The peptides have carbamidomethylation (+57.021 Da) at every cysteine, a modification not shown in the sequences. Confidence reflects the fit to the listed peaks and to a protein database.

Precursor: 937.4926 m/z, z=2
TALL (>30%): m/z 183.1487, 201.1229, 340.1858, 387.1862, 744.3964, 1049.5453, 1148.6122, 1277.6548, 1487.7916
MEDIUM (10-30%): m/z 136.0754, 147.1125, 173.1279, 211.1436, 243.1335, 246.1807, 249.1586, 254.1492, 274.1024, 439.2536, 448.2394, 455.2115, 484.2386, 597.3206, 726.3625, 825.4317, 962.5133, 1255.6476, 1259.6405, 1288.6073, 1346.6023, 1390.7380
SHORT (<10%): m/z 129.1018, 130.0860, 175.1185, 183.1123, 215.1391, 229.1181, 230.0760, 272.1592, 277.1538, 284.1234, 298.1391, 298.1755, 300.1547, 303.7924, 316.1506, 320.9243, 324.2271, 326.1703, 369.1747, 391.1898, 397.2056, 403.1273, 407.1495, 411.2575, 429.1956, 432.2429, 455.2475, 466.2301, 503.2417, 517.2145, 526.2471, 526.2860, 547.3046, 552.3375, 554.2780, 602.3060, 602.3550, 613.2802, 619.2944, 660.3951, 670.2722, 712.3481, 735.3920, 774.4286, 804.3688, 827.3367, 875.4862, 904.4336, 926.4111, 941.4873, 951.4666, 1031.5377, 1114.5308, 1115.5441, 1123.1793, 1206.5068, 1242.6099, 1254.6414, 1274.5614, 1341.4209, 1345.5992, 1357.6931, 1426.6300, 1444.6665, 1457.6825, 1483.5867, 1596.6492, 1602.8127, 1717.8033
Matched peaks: none made
Sequence: unidentified
Precursor neutral mass: 1872.971 Da

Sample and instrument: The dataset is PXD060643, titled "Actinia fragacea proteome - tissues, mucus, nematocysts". Sample from Actinia fragacea. The digest was prepared with trypsin. MS instrument: Q Exactive HF.